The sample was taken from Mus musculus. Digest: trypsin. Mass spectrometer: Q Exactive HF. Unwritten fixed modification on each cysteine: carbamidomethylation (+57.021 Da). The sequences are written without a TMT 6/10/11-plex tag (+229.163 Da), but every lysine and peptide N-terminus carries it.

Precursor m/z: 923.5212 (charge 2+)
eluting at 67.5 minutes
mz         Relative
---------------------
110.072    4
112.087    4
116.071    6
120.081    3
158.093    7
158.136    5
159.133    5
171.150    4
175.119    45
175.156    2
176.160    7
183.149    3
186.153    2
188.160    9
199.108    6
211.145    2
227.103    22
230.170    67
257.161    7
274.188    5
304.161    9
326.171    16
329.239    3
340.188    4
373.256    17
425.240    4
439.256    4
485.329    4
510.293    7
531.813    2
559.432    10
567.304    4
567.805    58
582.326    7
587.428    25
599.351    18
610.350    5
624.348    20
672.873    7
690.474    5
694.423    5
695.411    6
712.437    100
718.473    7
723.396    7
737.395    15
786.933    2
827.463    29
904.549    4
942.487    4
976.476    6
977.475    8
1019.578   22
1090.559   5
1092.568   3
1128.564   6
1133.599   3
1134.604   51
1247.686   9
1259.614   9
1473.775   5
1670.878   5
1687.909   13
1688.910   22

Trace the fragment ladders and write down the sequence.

Charge 2+ and m/z 923.5212 put the neutral mass of the precursor at 1845.028 Da.

y ladder, read from the C-terminal end, beginning with water plus a proton (19.018):
y1 175.119: +156.101 = R
y2 274.188: +99.069 = V
y3 373.256: +99.068 = V
y5 599.351: +226.095 = a gap that fits E + P (order open)
y6 712.437: +113.086 = L/I
y7 827.463: +115.026 = D
y8 942.487: +115.024 = D
y9 1128.564: +186.077 = W
y10 1259.614: +131.050 = M
From the end of the y ladder to the whole peptide (MH+): 586.42 = K(+229.16) with the terminal +229.16

b ions: N-terminus first, starting mass one proton (1.007):
b1 587.428: +586.421 = K(+229.16) with the terminal +229.16
b2 718.473: +131.045 = M
b3 904.549: +186.076 = W
b4 1019.578: +115.029 = D
b5 1134.604: +115.026 = D
b6 1247.686: +113.082 = L/I
b8 1473.775: +226.089 = a gap that fits E + P (order open)
What remains between the final b ion and the whole peptide (MH+, less water)? 354.25 = a gap of unknown composition

Result: KMWDDL{226.089}VVR, incomplete where a mass is shown. Mass does not tell L from I, so L stands for either.

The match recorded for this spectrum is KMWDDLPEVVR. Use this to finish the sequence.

PE accounts for the 226.089 gap (calc. 226.095).
The whole peptide comes to 1845.022 Da, against 1845.028 measured.

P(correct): 0.99
Ions assigned:
712.437 → y6
230.170 → tag ion
567.805 → b5(2+)
1134.604 → b5
175.119 → y1
827.463 → y7
587.428 → b1
227.103 → internal PE
1019.578 → b4
624.348 → b6(2+)
599.351 → y5
373.256 → y3
326.171 → internal DLP
737.395 → b8(2+)
559.432 → a1
1259.614 → y10
1247.686 → b6
158.093 → y1-NH3
718.473 → b2
672.873 → b7(2+)
257.161 → y2-NH3
582.326 → y5-NH3
1128.564 → y9
695.411 → y6-NH3
199.108 → internal PE-CO
1473.775 → b8
690.474 → a2
694.423 → y6-H2O
274.188 → y2
942.487 → y8
425.240 → internal PEVV
340.188 → internal LPE
112.087 → imm R-NH3
904.549 → b3
439.256 → internal LPEV
183.149 → internal LP-CO
211.145 → internal LP
786.933 → b9(2+)